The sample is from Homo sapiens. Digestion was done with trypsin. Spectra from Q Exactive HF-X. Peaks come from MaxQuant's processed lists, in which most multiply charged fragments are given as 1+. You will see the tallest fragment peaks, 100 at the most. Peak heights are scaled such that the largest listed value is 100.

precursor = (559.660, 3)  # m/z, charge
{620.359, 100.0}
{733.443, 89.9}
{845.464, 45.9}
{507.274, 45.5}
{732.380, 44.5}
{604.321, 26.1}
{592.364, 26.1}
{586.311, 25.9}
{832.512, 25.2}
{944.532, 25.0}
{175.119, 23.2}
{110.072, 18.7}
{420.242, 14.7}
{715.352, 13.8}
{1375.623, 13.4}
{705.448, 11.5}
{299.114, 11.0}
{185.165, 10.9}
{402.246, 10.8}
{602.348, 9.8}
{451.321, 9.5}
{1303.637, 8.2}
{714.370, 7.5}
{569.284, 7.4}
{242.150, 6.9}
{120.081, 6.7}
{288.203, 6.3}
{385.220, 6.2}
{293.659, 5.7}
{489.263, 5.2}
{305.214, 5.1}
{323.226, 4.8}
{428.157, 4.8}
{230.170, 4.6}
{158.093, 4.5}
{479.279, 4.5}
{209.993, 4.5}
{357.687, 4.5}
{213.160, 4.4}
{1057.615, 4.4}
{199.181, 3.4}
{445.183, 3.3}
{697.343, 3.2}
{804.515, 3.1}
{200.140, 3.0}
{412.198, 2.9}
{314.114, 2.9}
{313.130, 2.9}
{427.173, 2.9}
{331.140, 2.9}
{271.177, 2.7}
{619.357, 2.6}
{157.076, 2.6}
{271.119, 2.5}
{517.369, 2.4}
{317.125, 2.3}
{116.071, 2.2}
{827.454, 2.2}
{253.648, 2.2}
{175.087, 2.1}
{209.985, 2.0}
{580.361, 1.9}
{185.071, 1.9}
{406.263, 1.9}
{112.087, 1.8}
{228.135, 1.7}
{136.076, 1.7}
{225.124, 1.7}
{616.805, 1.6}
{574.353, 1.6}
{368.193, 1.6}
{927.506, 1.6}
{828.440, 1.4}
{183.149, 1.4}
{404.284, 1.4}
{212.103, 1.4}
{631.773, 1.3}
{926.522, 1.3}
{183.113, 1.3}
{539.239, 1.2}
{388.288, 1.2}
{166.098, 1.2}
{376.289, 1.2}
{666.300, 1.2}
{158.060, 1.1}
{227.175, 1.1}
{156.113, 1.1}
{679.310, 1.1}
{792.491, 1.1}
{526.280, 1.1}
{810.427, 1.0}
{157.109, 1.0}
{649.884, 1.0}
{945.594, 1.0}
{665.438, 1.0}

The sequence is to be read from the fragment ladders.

The 3+ precursor at m/z 559.660 corresponds to a neutral mass of 1675.958 Da.

For the y series, read from the C-terminus and start from water plus a proton (19.018):
y1 175.119: +156.101 = R
y2 288.203: +113.084 = L/I
y3 402.246: +114.043 = N
y? 604.321: +202.075 = maybe A + M, or D + S; order not shown
y? 732.380: +128.059 = Q
y? 845.464: +113.084 = L/I
y? 944.532: +99.068 = V
y? 1057.615: +113.083 = L/I
Subtracting the last y ion from MH+: 619.35 = an open gap

b ladder as read from the N-terminus, with a proton (1.007) as the base:
b1 420.242: +419.235 = D with the terminal +304.21
b2 507.274: +87.032 = S
b3 620.359: +113.085 = L/I
b4 733.443: +113.084 = L/I
b5 832.512: +99.069 = V
b6 945.594: +113.082 = L/I

Partial sequence: (tmtpro)-DSLLVLQ<202.075>NLR. L = Leu or Ile.

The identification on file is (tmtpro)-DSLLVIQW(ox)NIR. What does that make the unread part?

- W(ox): calculated 202.074, observed 202.075
Peptide mass: 1675.958 Da (calculated).

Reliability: 90%
What each peak is: 112.087 immonium R-NH3; 157.109 y1-H2O+; 158.093 y1-NH3+; 175.119 y1+; 185.165 internal LV-CO; 199.181 internal LL-CO; 200.140 internal NI-CO; 213.160 internal LV; 227.175 internal LL; 228.135 internal NI; 242.150 internal IQ; 271.177 y2-NH3+; 288.203 y2+; 305.214 cleaved tag; 317.125 internal W(ox)N; 331.140 internal QW(ox); 385.220 y3-NH3+; 402.246 y3+; 420.242 b1+; 445.183 internal QW(ox)N; 479.279 a2+; 489.263 b2-H2O+; 507.274 b2+; 586.311 y4-H2O+; 592.364 a3+; 602.348 b3-H2O+; 604.321 y4+; 620.359 b3+; 705.448 a4+; 715.352 y5-NH3+; 732.380 y5+; 733.443 b4+; 804.515 a5+; 828.440 y6-NH3+; 832.512 b5+; 845.464 y6+; 927.506 y7-NH3+; 944.532 y7+; 945.594 b6+; 1057.615 y8+